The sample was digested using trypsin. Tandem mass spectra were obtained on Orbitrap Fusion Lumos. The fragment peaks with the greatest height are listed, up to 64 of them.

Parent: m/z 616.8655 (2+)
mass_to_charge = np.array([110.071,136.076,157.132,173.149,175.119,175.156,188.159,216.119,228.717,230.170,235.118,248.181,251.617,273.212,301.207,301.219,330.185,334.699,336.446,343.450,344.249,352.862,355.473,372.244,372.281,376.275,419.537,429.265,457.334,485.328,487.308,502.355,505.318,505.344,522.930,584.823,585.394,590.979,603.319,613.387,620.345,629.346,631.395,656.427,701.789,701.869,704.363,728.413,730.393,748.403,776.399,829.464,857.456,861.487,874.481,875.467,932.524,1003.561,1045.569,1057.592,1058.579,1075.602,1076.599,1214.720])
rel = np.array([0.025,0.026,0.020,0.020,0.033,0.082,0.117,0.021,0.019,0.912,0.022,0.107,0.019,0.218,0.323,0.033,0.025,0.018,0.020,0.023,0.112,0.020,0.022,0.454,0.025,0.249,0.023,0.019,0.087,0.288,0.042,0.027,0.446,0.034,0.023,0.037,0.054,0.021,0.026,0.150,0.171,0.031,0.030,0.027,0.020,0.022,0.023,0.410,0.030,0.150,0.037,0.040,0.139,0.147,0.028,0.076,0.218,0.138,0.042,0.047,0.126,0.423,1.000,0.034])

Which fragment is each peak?
376.275 (y1 +K[TMT6plex]), 505.318 (y2 +E), 620.345 (y3 +D), 748.403 (y4 +Q), 861.487 (y5 +L), 932.524 (y6 +A), 301.207 (b1 +[TMT6plex]-A), 372.244 (b2 +A), 485.328 (b3 +L), 613.387 (b4 +Q), 728.413 (b5 +D), 857.456 (b6 +E), 487.308 (y2-H2O), 603.319 (y3-NH3), 730.393 (y4-H2O), 273.212 (a1), 344.249 (a2), 457.334 (a3), 585.394 (a4), 829.464 (a6), 230.170 (tag ion)

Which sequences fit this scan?
  [TMT6plex]-AALQDEK[TMT6plex] - 0.99

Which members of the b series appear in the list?
b1, b2, b3, b4, b5 and b6.